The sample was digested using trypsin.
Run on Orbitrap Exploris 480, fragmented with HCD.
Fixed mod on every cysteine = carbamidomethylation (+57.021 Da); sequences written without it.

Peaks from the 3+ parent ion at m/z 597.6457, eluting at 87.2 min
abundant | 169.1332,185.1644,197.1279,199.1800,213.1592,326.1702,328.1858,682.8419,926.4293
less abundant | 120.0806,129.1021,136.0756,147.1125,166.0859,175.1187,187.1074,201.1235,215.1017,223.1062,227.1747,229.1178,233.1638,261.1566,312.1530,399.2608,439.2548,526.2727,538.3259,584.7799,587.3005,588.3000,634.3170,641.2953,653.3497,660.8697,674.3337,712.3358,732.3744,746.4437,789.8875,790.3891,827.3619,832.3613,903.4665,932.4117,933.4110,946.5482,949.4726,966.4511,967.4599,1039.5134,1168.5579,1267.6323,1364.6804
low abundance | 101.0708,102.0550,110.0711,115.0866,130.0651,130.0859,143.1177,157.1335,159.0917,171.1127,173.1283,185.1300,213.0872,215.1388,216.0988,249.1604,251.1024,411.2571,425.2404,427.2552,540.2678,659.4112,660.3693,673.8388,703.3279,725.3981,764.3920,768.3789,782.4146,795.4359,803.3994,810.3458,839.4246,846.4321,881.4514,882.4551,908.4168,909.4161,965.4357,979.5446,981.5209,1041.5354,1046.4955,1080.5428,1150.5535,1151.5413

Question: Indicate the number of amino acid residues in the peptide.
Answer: Peptide length = 16 residues.

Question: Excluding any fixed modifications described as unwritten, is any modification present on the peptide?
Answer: No modifications to list.

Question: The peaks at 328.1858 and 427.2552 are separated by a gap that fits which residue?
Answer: The spacing of 99.0694 matches valine (V), whose residue mass is 99.0684.

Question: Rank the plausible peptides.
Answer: VLDVPVEIVDADHQNK
Probability: 0.99

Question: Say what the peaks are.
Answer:
101.0708 → immonium Q
102.0550 → immonium E
110.0711 → immonium H
129.1021 → y1-18
130.0859 → y1-17
147.1125 → y1
169.1332 → int(VP-28)
185.1644 → a2
187.1074 → int(DV-28)
197.1279 → int(VP)
201.1235 → int(LD-28)
213.1592 → b2
215.1017 → int(DV)
229.1178 → int(LD)
261.1566 → y2
312.1530 → int(DVP)
326.1702 → int(PVE)
328.1858 → b3
399.2608 → a4
425.2404 → int(LDVP)
427.2552 → b4
439.2548 → int(PVEI)
526.2727 → y4
538.3259 → int(PVEIV)
584.7799 → y10^2
634.3170 → y11^2
641.2953 → y5
653.3497 → int(PVEIVD)
673.8388 → y12-18^2
674.3337 → y12-17^2
682.8419 → y12^2
712.3358 → y6
732.3744 → y13^2
789.8875 → y14^2
790.3891 → y14^2 iso1
827.3619 → y7
846.4321 → y15^2
908.4168 → y8-18
909.4161 → y8-18 iso1
926.4293 → y8
1039.5134 → y9
1150.5535 → y10-18
1168.5579 → y10
1267.6323 → y11
1364.6804 → y12

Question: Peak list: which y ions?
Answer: y1, y2, y4, y5, y6, y7, y8, y9, y10, y11, y12, y13, y14 and y15.

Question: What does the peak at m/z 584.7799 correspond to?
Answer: At m/z 584.7799 the ion is y10^2, which denotes the last 10 residues (EIVDADHQNK), charge 2+.

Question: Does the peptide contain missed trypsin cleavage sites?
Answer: Count: 0.

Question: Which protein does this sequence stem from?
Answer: Substrate-binding component of ABC transporter (pRL110400, Q1M5Y6, Rhizobium johnstonii), residues 64 to 79; number of other genes with the same peptide: 7.